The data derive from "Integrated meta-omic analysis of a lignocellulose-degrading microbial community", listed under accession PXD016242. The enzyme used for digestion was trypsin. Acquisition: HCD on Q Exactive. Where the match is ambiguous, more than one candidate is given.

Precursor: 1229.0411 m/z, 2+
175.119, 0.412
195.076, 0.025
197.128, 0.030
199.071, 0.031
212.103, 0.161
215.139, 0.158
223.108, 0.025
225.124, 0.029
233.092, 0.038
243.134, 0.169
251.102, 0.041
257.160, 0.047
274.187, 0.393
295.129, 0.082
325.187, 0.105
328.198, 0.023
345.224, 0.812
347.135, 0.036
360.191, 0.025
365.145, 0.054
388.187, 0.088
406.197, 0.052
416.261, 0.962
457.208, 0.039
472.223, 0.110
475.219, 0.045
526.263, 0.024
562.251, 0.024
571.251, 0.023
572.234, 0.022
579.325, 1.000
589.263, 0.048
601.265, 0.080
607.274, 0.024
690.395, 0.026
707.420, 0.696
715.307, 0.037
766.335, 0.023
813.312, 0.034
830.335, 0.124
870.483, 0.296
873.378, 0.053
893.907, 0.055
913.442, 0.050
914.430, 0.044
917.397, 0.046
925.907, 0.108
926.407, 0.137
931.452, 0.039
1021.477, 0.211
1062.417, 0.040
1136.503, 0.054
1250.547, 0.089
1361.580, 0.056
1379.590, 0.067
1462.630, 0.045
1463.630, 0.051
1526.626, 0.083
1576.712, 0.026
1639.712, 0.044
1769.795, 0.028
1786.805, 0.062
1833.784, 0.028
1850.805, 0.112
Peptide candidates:
#1 ELYSNPNLM[Oxidation]ENDC[Trioxidation]YKYAAVR (confidence 90%)
Calculated monoisotopic mass: 2456.0624 Da
Precursor mass error: +2.1 ppm
Protein: Glucose-6-phosphate isomerase (pgi, A3DBX9)
Observed mass: 2456.068 Da
Annotation:
175.119, 0.412 [y1]
195.076, 0.025 [?]
197.128, 0.030 [?]
199.071, 0.031 [?]
212.103, 0.161 [int(NP)]
215.139, 0.158 [a2]
223.108, 0.025 [int(YS-CO)]
225.124, 0.029 [b2-H2O]
233.092, 0.038 [int(YS-H2O)]
243.134, 0.169 [b2]
251.102, 0.041 [int(YS)]
257.160, 0.047 [y2-NH3]
274.187, 0.393 [y2]
295.129, 0.082 [?]
325.187, 0.105 [int(PNL)]
328.198, 0.023 [y3-NH3]
345.224, 0.812 [y3]
347.135, 0.036 [int(YSN-H2O)]
360.191, 0.025 [?]
365.145, 0.054 [int(YSN)]
388.187, 0.088 [b3-H2O]
406.197, 0.052 [b3]
416.261, 0.962 [y4]
457.208, 0.039 [?]
472.223, 0.110 [int(PNLM[Oxidation])]
475.219, 0.045 [b4-H2O]
526.263, 0.024 [int(YKYA)]
562.251, 0.024 [?]
571.251, 0.023 [?]
572.234, 0.022 [?]
579.325, 1.000 [y5]
589.263, 0.048 [b5-H2O]
601.265, 0.080 [int(PNLM[Oxidation]E)]
607.274, 0.024 [b5]
690.395, 0.026 [y6-NH3]
707.420, 0.696 [y6]
715.307, 0.037 [int(PNLM[Oxidation]EN)]
766.335, 0.023 [?]
813.312, 0.034 [?]
830.335, 0.124 [?]
870.483, 0.296 [y7]
873.378, 0.053 [?]
893.907, 0.055 [y15-CH4SO++]
913.442, 0.050 [b8-H2O]
914.430, 0.044 [b8-NH3]
917.397, 0.046 [y15-NH3++]
925.907, 0.108 [y15++]
926.407, 0.137 [y15++ isotope]
931.452, 0.039 [b8]
1021.477, 0.211 [y8]
1062.417, 0.040 [?]
1136.503, 0.054 [y9]
1250.547, 0.089 [y10]
1361.580, 0.056 [y11-H2O]
1379.590, 0.067 [y11]
1462.630, 0.045 [y12-CH4SO]
1463.630, 0.051 [y12-CH4SO isotope]
1526.626, 0.083 [y12]
1576.712, 0.026 [?]
1639.712, 0.044 [y13]
1769.795, 0.028 [?]
1786.805, 0.062 [y15-CH4SO]
1833.784, 0.028 [y15-NH3]
1850.805, 0.112 [y15]